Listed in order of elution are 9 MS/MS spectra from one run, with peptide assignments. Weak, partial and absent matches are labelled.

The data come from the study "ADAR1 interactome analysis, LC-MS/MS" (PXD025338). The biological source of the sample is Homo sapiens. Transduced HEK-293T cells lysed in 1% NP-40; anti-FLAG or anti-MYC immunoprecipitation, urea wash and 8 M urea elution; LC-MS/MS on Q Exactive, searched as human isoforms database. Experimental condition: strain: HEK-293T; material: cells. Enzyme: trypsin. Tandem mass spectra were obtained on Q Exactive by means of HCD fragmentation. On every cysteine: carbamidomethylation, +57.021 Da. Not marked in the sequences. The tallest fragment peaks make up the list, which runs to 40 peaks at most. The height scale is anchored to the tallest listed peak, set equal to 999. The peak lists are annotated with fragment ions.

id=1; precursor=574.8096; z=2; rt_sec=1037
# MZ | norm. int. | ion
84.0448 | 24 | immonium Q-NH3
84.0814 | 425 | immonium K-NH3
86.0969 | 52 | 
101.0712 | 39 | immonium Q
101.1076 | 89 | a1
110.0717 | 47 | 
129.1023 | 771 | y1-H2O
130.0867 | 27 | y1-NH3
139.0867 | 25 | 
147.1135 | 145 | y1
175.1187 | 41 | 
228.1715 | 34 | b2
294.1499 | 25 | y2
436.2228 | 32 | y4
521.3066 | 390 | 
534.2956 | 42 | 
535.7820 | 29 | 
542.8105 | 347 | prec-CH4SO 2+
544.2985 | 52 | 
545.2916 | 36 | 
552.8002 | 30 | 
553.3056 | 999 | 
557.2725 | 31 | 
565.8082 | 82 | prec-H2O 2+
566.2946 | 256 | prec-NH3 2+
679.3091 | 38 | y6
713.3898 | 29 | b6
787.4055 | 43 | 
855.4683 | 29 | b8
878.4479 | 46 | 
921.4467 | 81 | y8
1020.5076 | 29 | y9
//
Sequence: KVAK(+43.01)QDAAM(+15.99)K, 75%

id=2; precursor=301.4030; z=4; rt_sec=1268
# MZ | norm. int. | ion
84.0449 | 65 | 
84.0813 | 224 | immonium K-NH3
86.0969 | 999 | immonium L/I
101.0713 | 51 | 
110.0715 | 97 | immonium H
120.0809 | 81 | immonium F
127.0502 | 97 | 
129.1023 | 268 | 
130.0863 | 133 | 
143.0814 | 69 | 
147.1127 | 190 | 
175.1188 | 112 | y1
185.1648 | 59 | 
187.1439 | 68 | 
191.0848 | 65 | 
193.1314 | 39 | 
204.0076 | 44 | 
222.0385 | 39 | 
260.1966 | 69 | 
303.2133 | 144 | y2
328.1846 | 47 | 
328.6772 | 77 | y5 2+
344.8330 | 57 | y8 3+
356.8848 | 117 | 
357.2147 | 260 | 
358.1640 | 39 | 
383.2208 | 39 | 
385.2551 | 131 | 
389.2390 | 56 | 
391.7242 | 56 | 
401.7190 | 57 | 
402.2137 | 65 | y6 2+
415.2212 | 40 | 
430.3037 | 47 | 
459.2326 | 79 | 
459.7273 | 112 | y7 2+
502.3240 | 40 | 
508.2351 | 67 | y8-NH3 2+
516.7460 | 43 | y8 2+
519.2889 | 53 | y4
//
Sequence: LGNDFHTN(+0.98)KR, 90%; alternatively LGN(+0.98)DFHTNKR, 5%

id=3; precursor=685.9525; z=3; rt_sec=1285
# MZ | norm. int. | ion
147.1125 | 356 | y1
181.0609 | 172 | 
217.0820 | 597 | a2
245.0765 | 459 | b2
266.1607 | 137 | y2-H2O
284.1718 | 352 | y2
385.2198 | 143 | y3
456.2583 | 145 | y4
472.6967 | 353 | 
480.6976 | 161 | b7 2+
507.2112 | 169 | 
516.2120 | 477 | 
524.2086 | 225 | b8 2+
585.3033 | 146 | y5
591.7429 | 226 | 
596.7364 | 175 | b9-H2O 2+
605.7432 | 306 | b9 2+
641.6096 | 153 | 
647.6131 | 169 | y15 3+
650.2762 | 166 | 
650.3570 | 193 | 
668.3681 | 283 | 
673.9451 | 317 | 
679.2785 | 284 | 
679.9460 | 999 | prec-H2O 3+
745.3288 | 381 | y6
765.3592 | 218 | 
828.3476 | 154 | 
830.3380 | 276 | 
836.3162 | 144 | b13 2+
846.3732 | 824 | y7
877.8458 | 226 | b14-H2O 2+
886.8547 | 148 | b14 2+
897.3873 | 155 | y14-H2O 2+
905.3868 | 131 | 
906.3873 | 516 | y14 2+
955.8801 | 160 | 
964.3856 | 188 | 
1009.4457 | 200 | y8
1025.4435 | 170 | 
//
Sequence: DEYERH(+15.99)NSYTCEATHK, 55%

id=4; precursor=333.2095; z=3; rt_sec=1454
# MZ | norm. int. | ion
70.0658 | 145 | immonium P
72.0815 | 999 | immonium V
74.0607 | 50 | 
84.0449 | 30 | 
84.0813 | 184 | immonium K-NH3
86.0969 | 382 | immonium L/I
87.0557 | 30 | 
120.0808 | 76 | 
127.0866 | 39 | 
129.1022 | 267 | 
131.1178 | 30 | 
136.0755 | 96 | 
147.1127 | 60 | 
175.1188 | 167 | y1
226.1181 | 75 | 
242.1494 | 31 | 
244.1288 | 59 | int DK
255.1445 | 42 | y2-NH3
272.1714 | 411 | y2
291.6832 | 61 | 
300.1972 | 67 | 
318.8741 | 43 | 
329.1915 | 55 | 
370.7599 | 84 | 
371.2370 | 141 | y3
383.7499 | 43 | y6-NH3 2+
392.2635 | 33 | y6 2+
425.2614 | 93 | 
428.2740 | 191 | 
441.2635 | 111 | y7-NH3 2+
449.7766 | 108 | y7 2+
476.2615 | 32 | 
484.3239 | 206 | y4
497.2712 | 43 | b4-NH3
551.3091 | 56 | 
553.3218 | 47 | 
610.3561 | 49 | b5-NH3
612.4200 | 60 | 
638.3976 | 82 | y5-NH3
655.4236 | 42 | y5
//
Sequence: VDKK(+43.01)IVPR, 40%; alternatively (+43.01)-VDKKIVPR, 40%; alternatively VDK(+43.01)KIVPR, 5%

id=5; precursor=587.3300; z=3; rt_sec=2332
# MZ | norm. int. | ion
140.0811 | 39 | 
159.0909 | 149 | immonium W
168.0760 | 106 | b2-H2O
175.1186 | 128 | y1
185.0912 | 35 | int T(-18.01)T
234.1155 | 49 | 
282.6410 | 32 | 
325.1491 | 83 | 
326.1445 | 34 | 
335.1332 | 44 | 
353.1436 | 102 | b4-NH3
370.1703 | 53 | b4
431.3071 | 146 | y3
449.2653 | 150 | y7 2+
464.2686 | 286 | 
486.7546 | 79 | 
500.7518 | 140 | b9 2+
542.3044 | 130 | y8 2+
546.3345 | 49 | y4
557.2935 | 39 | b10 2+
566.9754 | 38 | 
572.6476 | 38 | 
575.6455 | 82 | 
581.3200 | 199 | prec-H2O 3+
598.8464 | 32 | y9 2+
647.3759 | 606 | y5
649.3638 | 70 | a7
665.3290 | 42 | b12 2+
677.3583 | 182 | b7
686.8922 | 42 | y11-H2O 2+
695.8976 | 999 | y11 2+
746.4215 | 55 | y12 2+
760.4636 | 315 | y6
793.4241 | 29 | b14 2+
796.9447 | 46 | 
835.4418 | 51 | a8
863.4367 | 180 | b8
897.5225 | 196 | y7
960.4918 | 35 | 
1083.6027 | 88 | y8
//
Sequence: QGT(-18.01)TPPIWHLTDKKR, 50%

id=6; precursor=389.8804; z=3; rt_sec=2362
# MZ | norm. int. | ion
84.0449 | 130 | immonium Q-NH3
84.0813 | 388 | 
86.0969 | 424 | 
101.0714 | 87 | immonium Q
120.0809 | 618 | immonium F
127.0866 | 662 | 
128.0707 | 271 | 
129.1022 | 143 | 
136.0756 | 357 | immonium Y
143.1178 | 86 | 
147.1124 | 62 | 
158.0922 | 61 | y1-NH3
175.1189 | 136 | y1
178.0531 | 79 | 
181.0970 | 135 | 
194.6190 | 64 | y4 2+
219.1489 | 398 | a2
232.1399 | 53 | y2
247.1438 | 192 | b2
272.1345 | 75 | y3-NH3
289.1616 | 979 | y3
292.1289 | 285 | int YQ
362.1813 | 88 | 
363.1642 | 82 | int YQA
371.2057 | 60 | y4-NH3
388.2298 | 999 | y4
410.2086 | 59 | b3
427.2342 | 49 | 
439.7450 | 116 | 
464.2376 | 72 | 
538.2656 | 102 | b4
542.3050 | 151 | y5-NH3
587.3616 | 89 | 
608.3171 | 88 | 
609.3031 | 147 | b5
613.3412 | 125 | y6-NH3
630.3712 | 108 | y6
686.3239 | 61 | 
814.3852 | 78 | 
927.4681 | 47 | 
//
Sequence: FVYQAK(+43.01)VGGR, 90%

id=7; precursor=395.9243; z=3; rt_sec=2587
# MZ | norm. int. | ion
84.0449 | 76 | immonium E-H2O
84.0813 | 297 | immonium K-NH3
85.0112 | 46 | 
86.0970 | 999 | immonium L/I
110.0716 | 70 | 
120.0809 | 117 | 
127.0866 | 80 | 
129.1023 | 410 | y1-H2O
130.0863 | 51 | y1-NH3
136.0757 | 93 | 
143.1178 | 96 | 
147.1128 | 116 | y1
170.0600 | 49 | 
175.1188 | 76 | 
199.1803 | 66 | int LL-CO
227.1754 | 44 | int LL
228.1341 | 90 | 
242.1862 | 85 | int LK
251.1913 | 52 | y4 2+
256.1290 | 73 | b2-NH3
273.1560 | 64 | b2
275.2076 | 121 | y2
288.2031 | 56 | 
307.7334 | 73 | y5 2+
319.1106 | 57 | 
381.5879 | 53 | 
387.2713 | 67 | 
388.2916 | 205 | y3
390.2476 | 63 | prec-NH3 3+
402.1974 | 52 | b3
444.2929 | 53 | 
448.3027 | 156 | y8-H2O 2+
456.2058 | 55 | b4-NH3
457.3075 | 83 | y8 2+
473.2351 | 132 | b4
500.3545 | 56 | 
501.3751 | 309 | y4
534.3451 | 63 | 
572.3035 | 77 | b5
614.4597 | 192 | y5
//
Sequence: (+43.01)-TKEAVLLLKK, 80%; alternatively TK(+43.01)EAVLLLKK, 10%

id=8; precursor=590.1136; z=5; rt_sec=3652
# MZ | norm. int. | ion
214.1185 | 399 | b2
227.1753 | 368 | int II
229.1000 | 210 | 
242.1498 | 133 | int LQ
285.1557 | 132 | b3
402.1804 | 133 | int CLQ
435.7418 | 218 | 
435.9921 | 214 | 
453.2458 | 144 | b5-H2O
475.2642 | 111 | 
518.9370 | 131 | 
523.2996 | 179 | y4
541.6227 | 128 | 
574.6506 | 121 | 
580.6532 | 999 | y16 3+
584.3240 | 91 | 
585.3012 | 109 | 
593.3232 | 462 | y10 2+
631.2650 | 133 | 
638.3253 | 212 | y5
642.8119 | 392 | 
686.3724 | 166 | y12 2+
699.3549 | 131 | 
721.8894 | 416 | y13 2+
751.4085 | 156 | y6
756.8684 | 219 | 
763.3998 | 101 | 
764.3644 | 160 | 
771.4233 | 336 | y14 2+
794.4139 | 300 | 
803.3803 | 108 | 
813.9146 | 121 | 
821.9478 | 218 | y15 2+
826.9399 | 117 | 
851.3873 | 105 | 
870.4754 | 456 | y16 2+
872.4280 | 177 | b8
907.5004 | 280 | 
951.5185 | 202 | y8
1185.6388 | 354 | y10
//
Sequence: NVASVCLQIGYPTVASVPHSIIN(+0.98)GYKR with an M+2 precursor, 75%

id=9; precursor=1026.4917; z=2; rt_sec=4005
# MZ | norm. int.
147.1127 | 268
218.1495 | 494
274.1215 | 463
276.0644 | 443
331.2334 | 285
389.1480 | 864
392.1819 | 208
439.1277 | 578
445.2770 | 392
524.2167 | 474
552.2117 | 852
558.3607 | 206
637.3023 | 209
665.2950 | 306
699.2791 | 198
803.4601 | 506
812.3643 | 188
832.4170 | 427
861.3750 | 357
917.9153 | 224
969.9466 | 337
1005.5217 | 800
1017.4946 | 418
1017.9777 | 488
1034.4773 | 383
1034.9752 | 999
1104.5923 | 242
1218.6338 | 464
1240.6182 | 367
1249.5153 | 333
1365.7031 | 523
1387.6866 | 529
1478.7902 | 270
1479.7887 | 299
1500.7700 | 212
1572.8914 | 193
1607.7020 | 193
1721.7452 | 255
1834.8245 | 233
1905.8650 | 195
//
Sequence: no confident match